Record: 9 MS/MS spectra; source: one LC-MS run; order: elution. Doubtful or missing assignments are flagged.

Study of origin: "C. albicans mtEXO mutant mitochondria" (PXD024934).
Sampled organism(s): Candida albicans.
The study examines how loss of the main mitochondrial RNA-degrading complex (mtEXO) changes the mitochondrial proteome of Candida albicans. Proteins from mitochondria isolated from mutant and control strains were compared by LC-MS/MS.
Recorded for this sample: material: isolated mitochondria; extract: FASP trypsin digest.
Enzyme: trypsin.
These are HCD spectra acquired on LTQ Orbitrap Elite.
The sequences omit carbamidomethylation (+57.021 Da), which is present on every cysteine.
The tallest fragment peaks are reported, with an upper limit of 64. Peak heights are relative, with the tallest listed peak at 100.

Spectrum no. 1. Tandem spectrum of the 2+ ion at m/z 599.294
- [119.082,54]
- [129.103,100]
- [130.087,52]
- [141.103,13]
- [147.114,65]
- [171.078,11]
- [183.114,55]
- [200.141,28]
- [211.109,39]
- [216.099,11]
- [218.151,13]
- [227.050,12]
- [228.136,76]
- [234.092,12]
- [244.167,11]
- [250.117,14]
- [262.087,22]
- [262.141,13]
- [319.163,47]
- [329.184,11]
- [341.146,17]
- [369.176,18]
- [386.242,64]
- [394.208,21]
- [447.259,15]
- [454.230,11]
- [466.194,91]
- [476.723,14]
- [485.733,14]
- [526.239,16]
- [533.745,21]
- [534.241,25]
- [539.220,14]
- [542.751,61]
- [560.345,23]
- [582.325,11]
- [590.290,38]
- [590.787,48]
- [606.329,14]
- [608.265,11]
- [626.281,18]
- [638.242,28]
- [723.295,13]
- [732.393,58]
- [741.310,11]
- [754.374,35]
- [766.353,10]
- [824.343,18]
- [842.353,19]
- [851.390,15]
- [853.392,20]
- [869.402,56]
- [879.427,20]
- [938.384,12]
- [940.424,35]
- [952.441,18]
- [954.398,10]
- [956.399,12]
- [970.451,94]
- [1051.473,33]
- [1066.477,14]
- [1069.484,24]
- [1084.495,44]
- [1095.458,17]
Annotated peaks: -
Hits: no peptide assigned

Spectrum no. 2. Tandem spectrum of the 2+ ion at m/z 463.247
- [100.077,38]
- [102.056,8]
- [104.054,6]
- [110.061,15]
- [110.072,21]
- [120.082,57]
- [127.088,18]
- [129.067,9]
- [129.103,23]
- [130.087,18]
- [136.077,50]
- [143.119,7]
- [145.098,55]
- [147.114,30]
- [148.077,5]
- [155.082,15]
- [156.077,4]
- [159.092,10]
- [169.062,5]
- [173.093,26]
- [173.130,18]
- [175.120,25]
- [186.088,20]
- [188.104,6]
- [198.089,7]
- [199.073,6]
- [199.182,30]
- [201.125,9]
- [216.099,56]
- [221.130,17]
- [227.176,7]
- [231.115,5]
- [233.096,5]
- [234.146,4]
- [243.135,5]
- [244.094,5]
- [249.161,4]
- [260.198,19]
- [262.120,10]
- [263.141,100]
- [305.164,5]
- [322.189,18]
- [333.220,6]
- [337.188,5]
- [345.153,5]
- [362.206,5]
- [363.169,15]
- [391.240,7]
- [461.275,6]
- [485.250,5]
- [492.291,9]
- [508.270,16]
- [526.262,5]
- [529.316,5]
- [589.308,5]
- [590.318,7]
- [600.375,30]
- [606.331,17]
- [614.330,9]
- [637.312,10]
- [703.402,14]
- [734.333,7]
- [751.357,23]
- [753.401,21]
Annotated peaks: {"147.114": "y1 +K", "260.198": "y2 +L", "391.240": "y3 +M", "492.291": "y4 +T", "606.331": "y5 +N", "753.401": "y6 +F", "173.093": "b2 +AT", "129.103": "y1-H2O", "130.087": "y1-NH3", "589.308": "y5-NH3", "155.082": "b2-H2O", "145.098": "a2", "363.169": "internal TFN", "104.054": "immonium M", "120.082": "immonium F"}
Hits:
1. ATFNTMLK (0.95)
Backbone bonds with an ion: 6 of 7
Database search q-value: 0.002

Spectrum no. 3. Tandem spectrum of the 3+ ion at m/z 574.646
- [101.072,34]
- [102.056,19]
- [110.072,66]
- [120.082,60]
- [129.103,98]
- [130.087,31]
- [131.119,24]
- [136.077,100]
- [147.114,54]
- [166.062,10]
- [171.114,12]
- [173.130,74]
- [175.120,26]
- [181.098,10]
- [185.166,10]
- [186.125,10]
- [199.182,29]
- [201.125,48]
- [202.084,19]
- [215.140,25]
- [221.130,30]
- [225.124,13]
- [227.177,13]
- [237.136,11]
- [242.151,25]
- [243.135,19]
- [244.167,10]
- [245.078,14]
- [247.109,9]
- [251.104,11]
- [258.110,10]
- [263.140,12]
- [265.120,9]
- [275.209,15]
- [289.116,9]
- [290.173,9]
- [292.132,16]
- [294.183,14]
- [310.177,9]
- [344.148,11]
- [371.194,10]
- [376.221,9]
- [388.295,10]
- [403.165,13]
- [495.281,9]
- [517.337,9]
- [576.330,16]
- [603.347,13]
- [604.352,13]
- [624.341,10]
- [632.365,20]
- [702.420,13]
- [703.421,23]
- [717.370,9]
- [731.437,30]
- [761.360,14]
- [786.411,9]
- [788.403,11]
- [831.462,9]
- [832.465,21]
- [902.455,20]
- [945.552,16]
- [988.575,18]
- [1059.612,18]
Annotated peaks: -
Hits: unidentified

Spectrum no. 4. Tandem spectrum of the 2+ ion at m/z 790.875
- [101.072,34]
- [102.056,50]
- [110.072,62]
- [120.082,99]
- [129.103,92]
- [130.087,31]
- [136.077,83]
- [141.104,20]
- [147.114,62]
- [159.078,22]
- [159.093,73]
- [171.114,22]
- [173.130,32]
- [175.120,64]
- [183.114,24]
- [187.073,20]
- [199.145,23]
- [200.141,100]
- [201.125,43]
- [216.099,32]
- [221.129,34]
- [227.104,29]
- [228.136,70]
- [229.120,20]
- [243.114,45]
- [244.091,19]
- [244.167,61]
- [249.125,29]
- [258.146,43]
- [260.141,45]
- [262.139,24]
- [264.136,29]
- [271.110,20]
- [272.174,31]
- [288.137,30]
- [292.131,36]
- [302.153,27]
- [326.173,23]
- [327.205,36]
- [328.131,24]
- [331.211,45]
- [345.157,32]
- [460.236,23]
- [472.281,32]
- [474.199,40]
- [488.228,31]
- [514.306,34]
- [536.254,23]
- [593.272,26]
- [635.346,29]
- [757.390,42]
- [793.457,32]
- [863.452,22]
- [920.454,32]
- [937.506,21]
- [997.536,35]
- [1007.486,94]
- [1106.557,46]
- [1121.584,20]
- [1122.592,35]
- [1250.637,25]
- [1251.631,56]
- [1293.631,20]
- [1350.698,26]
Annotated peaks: {"147.114": "y1 +K", "635.346": "y5", "863.452": "y7 +DL", "159.078": "b2 +AS", "129.103": "y1-H2O", "130.087": "y1-NH3", "102.056": "immonium E", "136.077": "immonium Y"}
Hits:
1. ASDDSEIDLPEVYK (0.70)

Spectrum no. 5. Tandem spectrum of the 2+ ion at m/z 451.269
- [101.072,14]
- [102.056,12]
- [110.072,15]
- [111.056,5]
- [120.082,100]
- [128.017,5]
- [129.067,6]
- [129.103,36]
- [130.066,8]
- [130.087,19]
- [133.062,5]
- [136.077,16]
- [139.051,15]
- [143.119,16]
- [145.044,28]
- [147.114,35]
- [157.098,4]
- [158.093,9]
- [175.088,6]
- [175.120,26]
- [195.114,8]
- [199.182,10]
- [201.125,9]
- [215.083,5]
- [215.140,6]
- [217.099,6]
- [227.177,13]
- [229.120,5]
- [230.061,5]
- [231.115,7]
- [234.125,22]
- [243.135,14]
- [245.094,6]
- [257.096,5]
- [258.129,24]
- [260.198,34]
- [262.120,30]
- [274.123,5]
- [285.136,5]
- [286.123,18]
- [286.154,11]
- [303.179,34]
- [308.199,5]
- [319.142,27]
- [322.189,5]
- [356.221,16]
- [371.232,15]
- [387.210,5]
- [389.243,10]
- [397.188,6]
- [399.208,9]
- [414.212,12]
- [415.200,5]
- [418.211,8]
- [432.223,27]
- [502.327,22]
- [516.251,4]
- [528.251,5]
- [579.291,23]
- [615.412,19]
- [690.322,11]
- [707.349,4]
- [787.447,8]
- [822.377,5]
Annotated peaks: -
Hits: unassigned

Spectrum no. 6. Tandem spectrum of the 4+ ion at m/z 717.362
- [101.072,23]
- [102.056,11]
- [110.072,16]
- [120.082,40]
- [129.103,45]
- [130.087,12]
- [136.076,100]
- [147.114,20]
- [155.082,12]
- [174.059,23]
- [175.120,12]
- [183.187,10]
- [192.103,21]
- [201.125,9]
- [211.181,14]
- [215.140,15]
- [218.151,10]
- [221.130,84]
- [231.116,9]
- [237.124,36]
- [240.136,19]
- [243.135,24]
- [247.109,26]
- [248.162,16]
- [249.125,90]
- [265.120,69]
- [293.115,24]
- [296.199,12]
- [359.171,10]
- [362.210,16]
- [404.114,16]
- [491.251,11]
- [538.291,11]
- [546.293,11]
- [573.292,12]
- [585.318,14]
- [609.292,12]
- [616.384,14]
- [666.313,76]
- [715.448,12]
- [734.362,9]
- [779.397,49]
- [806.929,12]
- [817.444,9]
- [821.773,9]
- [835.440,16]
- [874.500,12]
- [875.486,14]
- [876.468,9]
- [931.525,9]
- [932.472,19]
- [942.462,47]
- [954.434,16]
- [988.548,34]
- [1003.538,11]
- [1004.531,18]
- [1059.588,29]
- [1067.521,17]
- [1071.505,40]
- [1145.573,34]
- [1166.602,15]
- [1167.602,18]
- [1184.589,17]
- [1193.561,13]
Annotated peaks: -
Hits: no reliable match

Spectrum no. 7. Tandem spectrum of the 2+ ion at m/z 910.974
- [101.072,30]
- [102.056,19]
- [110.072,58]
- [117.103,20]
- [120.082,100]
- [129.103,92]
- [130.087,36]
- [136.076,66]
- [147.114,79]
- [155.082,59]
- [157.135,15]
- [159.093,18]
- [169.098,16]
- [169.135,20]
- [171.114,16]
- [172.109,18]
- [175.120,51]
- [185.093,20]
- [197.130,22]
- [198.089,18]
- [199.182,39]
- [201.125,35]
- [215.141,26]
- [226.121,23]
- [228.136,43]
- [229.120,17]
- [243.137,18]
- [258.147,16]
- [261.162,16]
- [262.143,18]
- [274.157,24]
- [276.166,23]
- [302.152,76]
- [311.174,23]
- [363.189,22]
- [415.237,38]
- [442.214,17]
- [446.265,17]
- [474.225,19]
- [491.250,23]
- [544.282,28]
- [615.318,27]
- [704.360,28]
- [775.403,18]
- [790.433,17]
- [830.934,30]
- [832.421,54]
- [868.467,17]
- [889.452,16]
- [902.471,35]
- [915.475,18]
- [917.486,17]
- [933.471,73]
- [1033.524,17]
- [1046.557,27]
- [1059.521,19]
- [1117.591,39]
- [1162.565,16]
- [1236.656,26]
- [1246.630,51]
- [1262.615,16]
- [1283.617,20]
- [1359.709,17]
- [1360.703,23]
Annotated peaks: {"147.114": "y1 +K", "262.143": "y2 +D", "1236.656": "y11", "1359.709": "b12", "129.103": "y1-H2O", "130.087": "y1-NH3", "1117.591": "y10-H2O", "491.250": "b9-NH3++", "102.056": "a1", "902.471": "p-NH3++", "101.072": "immonium Q", "120.082": "immonium F", "1360.703": "b12 isotope"}
Hits:
1. ENNKVTQALFDVLSDK (0.25)
Probably mixed in: SAPGFLEALTGAGGVQTDK [z=2] - y3 363.189, y7 704.360, y9 832.421, y13 1246.630

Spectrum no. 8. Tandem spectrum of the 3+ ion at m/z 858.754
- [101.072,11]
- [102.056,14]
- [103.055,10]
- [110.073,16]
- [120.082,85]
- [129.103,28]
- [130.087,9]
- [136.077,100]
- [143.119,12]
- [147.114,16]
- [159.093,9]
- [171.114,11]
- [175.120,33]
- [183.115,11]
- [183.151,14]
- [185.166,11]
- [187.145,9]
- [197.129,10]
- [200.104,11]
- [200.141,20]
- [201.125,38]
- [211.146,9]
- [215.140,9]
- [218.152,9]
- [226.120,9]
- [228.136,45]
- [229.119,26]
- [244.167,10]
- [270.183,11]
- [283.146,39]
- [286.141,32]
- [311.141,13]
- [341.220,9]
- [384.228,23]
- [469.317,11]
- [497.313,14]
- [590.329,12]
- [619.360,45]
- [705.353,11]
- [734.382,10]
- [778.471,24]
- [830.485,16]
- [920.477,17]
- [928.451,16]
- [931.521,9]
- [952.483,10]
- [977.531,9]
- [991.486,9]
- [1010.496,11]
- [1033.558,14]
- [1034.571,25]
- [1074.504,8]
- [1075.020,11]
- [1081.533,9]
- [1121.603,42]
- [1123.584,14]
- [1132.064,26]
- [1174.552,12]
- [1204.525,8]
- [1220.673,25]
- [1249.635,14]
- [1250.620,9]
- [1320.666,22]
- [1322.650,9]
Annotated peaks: -
Hits: no confident match

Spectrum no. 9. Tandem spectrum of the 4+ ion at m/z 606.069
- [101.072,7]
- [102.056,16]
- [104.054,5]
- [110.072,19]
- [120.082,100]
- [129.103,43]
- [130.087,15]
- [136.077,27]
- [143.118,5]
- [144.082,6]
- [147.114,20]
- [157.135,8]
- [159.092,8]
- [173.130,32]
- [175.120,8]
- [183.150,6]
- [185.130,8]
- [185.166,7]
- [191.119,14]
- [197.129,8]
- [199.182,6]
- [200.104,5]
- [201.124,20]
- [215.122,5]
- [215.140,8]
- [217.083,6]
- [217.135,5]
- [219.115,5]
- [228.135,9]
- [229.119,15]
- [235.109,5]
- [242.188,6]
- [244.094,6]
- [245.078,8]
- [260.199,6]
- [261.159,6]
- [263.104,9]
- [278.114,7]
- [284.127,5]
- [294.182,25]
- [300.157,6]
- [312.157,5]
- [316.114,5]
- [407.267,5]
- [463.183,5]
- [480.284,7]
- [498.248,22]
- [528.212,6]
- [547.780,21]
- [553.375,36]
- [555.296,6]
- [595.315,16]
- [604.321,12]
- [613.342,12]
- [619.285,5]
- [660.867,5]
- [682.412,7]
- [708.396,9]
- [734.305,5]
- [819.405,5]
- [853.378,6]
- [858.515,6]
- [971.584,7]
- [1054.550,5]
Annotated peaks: -
Hits: unassigned